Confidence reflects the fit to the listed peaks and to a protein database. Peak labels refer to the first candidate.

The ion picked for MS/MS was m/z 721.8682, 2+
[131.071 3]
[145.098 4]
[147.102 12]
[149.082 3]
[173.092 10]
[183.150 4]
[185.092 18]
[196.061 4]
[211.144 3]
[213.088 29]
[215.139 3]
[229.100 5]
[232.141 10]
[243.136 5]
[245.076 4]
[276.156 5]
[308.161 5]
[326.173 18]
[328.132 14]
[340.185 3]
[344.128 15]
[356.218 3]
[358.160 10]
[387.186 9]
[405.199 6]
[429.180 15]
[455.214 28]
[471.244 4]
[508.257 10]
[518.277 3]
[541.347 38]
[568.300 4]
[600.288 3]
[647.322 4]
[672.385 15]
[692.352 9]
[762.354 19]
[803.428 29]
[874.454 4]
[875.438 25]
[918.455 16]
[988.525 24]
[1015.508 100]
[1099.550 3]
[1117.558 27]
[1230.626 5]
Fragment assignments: 213.088 b2 | 455.214 b4 | 1117.558 y9 | 875.438 y7 | 988.525 y8 | 762.354 y6 | 185.092 a2 | 326.173 b3 | 358.160 internal LDE | 387.186 y3-H2O | 405.199 y3 | 276.156 y2 | 308.161 b3-H2O | 568.300 b5 | 647.322 y5 | 471.244 internal EILD | 1099.550 y9-H2O | 518.277 y4 | 340.185 internal PLE | 356.218 internal LEI
Plausible peptides: {"DPLEILDEIEEK": "99%"}
Mods: none | Formula: C63H103N13O25 | Intensity explained: 42% | Backbone bonds with an ion: 9 of 11 | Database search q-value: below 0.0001 | Protein: Peptide chain release factor 3 (prfC, Q576Q3) | Taxon: Brucella abortus | Neutral mass: 1441.722 Da | Residues the ladder does not order: D1-P2, E11-K12

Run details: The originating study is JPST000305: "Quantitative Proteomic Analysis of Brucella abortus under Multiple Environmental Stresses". Sample: Brucella abortus. Conditions of this sample: strain: 104-M; material: cells. The proteins underwent trypsin digestion. The instrument was Q Exactive.